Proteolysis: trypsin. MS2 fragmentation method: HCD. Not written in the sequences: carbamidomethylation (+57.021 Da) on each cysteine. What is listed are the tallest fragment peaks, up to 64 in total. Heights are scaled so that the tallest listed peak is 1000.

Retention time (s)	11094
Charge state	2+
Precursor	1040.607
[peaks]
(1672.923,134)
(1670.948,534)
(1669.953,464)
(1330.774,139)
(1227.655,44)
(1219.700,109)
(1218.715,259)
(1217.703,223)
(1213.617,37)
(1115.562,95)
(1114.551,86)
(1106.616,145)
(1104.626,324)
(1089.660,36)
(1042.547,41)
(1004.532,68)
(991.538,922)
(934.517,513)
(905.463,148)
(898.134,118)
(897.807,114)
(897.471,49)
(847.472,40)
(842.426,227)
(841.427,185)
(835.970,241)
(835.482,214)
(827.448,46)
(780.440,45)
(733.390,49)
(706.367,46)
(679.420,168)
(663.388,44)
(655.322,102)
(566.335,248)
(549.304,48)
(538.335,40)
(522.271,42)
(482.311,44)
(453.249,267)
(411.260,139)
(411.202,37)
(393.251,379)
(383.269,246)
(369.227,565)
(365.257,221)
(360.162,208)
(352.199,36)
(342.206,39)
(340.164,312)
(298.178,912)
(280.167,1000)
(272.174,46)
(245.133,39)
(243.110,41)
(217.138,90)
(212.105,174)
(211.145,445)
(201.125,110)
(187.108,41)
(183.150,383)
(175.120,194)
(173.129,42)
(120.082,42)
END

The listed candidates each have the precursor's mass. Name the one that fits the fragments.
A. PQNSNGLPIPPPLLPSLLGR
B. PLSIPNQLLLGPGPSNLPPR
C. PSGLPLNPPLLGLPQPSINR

Answer: B (PLSIPNQLLLGPGPSNLPPR).

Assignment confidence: almost certain
Ions assigned:
m/z 173.129: LS-CO internal
m/z 175.120: y1
m/z 183.150: a2
m/z 201.125: LS internal
m/z 211.145: b2
m/z 212.105: PN internal
m/z 243.110: NQ internal
m/z 272.174: y2
m/z 280.167: b3-H2O
m/z 298.178: b3
m/z 340.164: PNQ internal
m/z 352.199: y3-NH3
m/z 369.227: y3
m/z 383.269: a4
m/z 393.251: b4-H2O
m/z 411.260: b4
m/z 453.249: IPNQ internal
m/z 482.311: y4
m/z 566.335: PNQLL internal
m/z 679.420: PNQLLL internal
m/z 733.390: b7-NH3
m/z 780.440: y7
m/z 835.482: y16 2+
m/z 934.517: y9
m/z 991.538: y10
m/z 1104.626: y11
m/z 1217.703: y12
m/z 1218.715: y12 isotope
m/z 1669.953: y16
m/z 1670.948: y16 isotope